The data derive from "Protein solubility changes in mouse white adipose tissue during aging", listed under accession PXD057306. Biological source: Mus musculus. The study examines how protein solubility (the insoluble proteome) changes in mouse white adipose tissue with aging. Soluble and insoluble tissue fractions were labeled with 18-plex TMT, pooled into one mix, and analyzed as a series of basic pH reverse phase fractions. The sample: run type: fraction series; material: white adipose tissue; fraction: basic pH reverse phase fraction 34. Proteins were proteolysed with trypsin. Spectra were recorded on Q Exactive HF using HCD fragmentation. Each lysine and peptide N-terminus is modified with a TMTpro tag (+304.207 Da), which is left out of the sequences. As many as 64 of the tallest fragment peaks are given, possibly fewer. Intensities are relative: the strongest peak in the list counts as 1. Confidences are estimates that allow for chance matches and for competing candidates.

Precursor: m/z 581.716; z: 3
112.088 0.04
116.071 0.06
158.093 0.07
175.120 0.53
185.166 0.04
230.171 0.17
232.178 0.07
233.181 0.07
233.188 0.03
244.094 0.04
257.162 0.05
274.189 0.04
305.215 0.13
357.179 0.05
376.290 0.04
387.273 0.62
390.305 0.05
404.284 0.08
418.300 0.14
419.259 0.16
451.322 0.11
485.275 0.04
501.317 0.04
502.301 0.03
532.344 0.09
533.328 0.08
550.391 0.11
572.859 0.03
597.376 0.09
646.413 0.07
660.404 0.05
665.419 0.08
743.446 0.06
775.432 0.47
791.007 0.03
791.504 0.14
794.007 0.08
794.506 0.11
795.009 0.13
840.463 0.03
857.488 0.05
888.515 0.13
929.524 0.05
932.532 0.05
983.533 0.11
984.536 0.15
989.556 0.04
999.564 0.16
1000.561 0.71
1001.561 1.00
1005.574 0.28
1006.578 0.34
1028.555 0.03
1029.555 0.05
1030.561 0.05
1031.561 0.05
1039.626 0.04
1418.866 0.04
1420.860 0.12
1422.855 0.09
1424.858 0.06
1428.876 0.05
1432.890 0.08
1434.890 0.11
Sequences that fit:
  VEIKDVK, probability 0.90
Modifications: only the fixed ones; Chemical formula: C61[13C]21H142N12[15N]6O21; Monoisotopic mass: 1742.1124 Da; Intensity explained: 10%; Backbone bonds with an ion: 6 of 6; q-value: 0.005; Protein: Stomatin (Stom, P54116); Location: 192-198; Organism: Mus musculus; Measured neutral mass: 1742.126 Da
Peak annotations: cleaved tag at 305.215, a1 at 376.290, b1 at 404.284, y1 at 451.322, b2 at 533.328, y2 at 550.391, b5^2 at 597.376, b3 at 646.413, y3 at 665.419